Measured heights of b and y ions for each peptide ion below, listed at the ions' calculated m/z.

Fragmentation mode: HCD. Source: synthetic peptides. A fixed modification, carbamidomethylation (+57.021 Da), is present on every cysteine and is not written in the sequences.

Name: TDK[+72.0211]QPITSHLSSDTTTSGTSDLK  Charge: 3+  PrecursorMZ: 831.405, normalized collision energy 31
147.113	17	y1
217.082	22	b2
260.197	26	y2
354.182	4	y7²⁺
375.224	10	y3
417.198	68	b3
455.230	5	y9²⁺
462.256	3	y4
545.257	14	b4
606.783	2	y12²⁺
620.325	2	y6
642.309	1	b5
707.357	9	y7
755.393	12	b6
775.371	4	y15²⁺
792.381	5	b14²⁺
808.405	10	y8
818.887	6	y16²⁺
869.411	11	y17²⁺
909.452	7	y9
965.455	22	b18²⁺
974.479	100	y19²⁺
1010.500	4	y10
1038.508	9	y20²⁺
1138.566	12	y21²⁺
1212.559	7	y12
1299.591	30	y13
1412.675	12	y14
1482.707	1	b13
1549.734	5	y15

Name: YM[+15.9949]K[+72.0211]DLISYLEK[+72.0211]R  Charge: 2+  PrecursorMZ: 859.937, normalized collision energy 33
175.119	24	y1
311.106	26	b2
375.235	24	y2
504.278	15	y3
511.222	11	b3
547.316	5	y8²⁺
617.362	12	y4
626.249	18	b4
739.333	6	b5
780.425	20	y5
852.417	2	b6
867.457	100	y6
980.541	54	y7
1093.625	34	y8
1208.652	50	y9
1408.768	60	y10

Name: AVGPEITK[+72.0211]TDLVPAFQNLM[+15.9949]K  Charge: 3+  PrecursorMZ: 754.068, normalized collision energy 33
147.113	12	y1
171.113	12	b2
228.134	7	b3
294.148	9	y2
325.187	3	b4
454.230	6	b5
482.750	56	y8²⁺
521.275	8	y4
532.284	3	y9²⁺
567.314	22	b6
649.334	6	y5
668.361	6	b7
796.402	23	y6
867.439	18	y7
868.477	6	b8
964.492	100	y8
1063.560	4	y9
1084.552	51	b10
1197.636	19	b11

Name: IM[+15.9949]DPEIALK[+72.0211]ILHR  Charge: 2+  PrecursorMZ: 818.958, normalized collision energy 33
175.119	46	y1
261.127	23	b2
312.178	17	y2
376.154	30	b3
425.262	17	y3
538.346	19	y4
602.249	7	b5
631.385	42	y10²⁺
688.898	7	y11²⁺
715.333	5	b6
738.462	25	y5
762.416	3	y12²⁺
786.370	6	b7
851.546	40	y6
899.454	11	b8
922.583	79	y7
1035.667	35	y8
1164.710	12	y9
1212.654	3	b10
1261.763	100	y10
1376.790	55	y11

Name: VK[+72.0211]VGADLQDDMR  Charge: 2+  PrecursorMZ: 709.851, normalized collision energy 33
175.119	100	y1
300.192	72	b2
306.159	42	y2
421.186	13	y3
536.213	8	y4
777.356	23	y6
892.383	12	y7
1020.441	84	y9
1119.510	91	y10

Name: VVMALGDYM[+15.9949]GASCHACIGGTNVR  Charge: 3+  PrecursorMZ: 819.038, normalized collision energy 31
175.119	43	y1
199.144	100	b2
330.185	88	b3
388.230	10	y3
401.222	60	b4
489.278	16	y4
514.306	7	b5
546.299	16	y5
603.321	41	y6
716.405	13	y7
730.330	15	y14²⁺
754.820	3	b14²⁺
870.354	17	b16²⁺
942.893	22	y17²⁺
996.453	16	b9
1053.474	4	b10
1091.463	4	b21²⁺
1140.997	9	b22²⁺

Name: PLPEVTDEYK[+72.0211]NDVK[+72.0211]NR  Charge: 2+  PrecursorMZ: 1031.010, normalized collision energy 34
175.119	33	y1
211.144	22	b2
289.162	15	y2
437.239	9	b4
489.278	22	y3
536.308	7	b5
588.346	46	y4
703.373	23	y5
817.416	46	y6
925.942	29	y14²⁺
1017.532	49	y7
1180.596	67	y8
1309.638	54	y9
1424.665	58	y10
1525.713	100	y11
1624.781	40	y12
1753.824	10	y13
1850.877	27	y14

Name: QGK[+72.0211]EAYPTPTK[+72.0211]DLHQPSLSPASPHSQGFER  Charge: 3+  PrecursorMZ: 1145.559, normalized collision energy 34
175.119	23	y1
186.087	7	b2
386.203	28	b3
508.251	14	y4
515.246	14	b4
723.342	13	y6
931.451	9	y17²⁺
957.454	29	y8
1044.486	15	y9
1044.500	15	b9
1045.506	9	y19²⁺
1212.576	58	y11
1244.614	17	y22²⁺
1299.608	34	y12
1343.665	34	y24²⁺
1596.776	100	y15